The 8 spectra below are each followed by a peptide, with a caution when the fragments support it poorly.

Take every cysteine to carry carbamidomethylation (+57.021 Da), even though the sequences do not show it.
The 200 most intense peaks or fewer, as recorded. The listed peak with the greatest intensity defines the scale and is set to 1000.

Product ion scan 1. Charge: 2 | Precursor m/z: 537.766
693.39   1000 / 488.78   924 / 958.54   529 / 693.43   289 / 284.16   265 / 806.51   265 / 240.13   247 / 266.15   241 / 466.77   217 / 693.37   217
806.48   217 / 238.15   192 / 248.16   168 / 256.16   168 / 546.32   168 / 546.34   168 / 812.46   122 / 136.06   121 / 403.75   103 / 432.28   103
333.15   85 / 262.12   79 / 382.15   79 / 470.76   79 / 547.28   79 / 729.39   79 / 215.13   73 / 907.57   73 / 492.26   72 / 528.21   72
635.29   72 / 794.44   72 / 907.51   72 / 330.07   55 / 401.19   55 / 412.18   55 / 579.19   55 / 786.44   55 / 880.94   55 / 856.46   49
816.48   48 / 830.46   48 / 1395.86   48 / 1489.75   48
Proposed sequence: S[Phospho]TLFNALTK
Assignment confidence: highly likely
Formula: C45H76N11O17P
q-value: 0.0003
Taxon: Escherichia coli
Fragment matches: 284.16 b3-H3PO4; 248.16 y2; 546.32 y5; 432.28 y4; 333.15 int(FNA); 262.12 int(FN); 907.51 y8

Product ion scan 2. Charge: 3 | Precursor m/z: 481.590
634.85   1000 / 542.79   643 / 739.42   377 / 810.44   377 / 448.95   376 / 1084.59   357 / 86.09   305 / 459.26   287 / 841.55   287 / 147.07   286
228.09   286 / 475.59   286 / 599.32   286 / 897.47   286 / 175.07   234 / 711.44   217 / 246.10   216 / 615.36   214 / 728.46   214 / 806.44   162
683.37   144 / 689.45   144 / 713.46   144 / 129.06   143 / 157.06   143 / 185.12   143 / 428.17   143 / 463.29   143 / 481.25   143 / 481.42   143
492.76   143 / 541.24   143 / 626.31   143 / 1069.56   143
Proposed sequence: SSAIY[Phospho]LLRPTNK
Assignment confidence: highly likely
Formula: C61H104N17O21P
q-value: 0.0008
Taxon: Escherichia coli
Fragment matches: 634.85 y10^2; 542.79 y8^2; 459.26 y4; 841.55 y7; 475.59 parent-H2O^3; 599.32 y9^2; 175.07 b2; 615.36 y5; 728.46 y6; 428.17 int(AIY[Phospho]); 492.76 b8^2

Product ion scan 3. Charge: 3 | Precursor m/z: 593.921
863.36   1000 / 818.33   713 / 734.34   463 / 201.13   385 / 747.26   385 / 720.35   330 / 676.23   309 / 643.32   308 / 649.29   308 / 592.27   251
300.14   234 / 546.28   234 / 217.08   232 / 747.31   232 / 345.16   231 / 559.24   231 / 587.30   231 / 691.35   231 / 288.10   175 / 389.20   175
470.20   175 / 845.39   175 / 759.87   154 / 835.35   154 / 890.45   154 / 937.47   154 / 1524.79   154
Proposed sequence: VETDFAAEVAAM[Oxidation]S[Phospho]KQS
Assignment confidence: more likely than not
Other contenders: VETDFAAEVAAM[Oxidation]SKQS[Phospho], less likely
The peaks do not settle the modification site.
Taxon: Escherichia coli
Fragment matches (best match): 818.33 y7; 734.34 b7; 201.13 a2; 747.26 y6; 720.35 y7-H3PO4; 676.23 y5; 649.29 y6-H3PO4; 592.27 b5; 217.08 y2-NH3; 559.24 y10^2

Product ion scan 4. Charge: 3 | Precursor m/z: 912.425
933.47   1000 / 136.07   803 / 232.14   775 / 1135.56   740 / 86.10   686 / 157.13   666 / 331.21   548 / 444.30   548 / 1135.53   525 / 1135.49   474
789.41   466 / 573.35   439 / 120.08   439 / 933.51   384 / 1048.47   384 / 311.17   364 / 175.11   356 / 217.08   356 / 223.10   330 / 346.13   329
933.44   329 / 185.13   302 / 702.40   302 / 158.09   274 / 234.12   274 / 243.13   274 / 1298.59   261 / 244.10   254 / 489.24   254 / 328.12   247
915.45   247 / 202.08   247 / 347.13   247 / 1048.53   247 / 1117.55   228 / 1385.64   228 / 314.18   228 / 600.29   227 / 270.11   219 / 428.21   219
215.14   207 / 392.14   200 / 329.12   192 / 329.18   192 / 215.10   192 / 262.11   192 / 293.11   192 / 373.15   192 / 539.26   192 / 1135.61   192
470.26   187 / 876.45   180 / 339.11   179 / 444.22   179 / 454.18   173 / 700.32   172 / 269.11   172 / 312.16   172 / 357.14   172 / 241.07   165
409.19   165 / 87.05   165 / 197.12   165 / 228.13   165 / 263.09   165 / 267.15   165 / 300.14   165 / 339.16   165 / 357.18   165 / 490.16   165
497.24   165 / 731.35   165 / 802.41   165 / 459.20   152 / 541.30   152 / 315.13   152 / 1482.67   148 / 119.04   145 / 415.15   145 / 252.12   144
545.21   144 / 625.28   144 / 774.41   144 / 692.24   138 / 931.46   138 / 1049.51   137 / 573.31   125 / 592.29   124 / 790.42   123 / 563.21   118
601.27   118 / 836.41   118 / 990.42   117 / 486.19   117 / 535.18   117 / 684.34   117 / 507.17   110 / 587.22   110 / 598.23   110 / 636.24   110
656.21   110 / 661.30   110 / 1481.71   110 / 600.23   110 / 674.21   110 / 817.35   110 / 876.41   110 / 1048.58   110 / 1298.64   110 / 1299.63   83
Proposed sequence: ALEGGINFFDTANSYSDGSSEEIVGR
Assignment confidence: almost certain
Formula: C117H175N31O45
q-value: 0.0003
Taxon: Escherichia coli
Fragment matches: 933.47 y9; 232.14 y2; 86.10 imm. L/I; 157.13 a2; 331.21 y3; 444.30 y4; 1135.53 y11; 789.41 y7; 120.08 imm. F; 185.13 b2; 158.09 y1-NH3; 1298.59 y12; 915.45 y9-H2O; 1385.64 y13; 314.18 y3-NH3; 428.21 b5; 876.45 y8; 409.19 int(NFF); 357.18 int(LEGG); 802.41 b8; 541.30 b6; 1482.67 y14-NH3; 931.46 b9-H2O; 790.42 y7 isotope

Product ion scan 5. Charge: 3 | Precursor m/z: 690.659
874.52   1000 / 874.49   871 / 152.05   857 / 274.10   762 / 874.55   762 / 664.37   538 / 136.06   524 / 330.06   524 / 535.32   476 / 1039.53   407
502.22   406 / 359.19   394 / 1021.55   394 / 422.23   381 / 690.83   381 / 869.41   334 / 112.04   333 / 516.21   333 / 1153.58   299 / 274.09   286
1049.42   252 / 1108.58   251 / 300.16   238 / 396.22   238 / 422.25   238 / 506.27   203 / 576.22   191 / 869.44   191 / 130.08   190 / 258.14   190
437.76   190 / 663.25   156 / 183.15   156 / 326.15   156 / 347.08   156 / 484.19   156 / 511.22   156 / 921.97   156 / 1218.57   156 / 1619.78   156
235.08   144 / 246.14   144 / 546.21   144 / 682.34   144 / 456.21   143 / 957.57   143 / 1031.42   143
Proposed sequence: SGEIDMTNNSM[Oxidation]PIELFQK
Assignment confidence: highly likely
Formula: C87H140N22O32S2
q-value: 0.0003
Taxon: Escherichia coli
Fragment matches: 874.49 y7; 274.10 b3; 664.37 y5; 535.32 y4; 502.22 b5; 1021.55 y8; 1049.42 b10; 1108.58 y9; 130.08 y1-NH3; 258.14 y2-NH3; 437.76 y7^2; 1619.78 y14-CH4SO; 1031.42 b10-H2O

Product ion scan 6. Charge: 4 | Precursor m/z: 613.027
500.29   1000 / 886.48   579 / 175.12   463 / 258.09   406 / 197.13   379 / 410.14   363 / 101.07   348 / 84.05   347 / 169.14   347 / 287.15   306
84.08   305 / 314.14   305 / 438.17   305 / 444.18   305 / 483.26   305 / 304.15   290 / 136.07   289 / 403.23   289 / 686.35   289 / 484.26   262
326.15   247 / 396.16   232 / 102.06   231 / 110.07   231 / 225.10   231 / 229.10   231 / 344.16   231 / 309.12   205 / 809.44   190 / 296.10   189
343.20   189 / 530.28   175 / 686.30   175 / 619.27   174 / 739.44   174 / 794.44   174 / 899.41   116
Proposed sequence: SNQNTCINQM[Oxidation]PCVSLGEPVER
Assignment confidence: highly likely
Formula: C97H161N31O37S3
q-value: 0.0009
Taxon: Escherichia coli
Fragment matches: 500.29 y4; 886.48 y8; 175.12 y1; 101.07 imm. Q; 444.18 b4; 483.26 y4-NH3; 403.23 y3; 686.35 y6; 102.06 imm. E

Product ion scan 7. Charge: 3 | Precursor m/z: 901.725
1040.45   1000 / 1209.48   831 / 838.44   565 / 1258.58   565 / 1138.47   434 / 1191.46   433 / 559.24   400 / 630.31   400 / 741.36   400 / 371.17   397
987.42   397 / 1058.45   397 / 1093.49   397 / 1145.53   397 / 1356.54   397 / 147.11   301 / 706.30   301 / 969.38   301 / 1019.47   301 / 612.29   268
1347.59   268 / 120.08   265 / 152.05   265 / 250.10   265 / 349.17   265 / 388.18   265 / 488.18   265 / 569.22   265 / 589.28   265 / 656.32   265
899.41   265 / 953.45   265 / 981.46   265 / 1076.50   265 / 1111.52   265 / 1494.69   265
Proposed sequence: ASTQELEDMASALFASDFSS[Phospho]VSSDK
Assignment confidence: less likely
Other contenders: ASTQELEDMASALFASDFS[Phospho]SVSSDK, less likely; ASTQELEDMASALFASDFSSVS[Phospho]SDK, less likely
The peaks do not settle the modification site.
Fragment matches (best match): 1040.45 y10-H3PO4; 1209.48 y11; 1258.58 y12-H3PO4; 1191.46 y11-H2O; 630.31 b6; 741.36 b7-H2O; 987.42 b9-H2O; 1058.45 b10-H2O; 1356.54 y12; 147.11 y1; 612.29 b6-H2O; 1347.59 b13; 349.17 y3; 388.18 b4; 1494.69 b14

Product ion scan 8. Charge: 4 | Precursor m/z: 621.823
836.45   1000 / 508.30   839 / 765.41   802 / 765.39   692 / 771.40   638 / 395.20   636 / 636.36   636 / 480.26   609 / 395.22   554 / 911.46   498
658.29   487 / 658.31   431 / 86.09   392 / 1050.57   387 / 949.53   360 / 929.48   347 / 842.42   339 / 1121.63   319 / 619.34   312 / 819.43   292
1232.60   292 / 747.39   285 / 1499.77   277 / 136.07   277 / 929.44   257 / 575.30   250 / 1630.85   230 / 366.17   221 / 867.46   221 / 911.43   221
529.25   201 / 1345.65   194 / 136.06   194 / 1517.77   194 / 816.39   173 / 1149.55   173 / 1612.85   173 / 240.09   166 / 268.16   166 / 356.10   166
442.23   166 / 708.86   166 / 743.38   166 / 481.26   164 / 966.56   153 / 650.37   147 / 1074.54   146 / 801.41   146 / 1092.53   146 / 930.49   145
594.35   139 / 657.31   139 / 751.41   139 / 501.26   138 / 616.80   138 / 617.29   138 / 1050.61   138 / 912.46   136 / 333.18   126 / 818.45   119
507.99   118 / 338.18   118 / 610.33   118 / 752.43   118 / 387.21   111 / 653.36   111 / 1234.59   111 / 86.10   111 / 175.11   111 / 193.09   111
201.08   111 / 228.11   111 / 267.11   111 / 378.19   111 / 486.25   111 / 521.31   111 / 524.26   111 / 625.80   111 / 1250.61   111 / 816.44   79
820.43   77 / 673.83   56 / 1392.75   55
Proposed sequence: VEHYEIASYGTLATLAEQLGYR
Assignment confidence: almost certain
Formula: C112H170N28O36
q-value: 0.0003
Taxon: Escherichia coli
Fragment matches: 836.45 y7; 508.30 y4; 765.39 y6; 395.20 y3; 636.36 y5; 658.29 b5; 1050.57 y9; 949.53 y8; 842.42 b7; 619.34 y5-NH3; 747.39 y6-H2O; 929.44 b8; 1630.85 b15-H2O; 366.17 b3; 911.43 b8-H2O; 529.25 b4; 1345.65 b12-H2O; 1517.77 b14-H2O; 1149.55 b10; 442.23 int(LAEQ); 708.86 b13-H2O^2; 338.18 y2; 86.10 imm. L/I; 378.19 y3-NH3; 625.80 b11^2; 1392.75 y13

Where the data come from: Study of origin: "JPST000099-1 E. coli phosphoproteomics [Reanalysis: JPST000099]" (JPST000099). Taxon: Escherichia coli. Protease: trypsin. Recorded on TripleTOF 5600.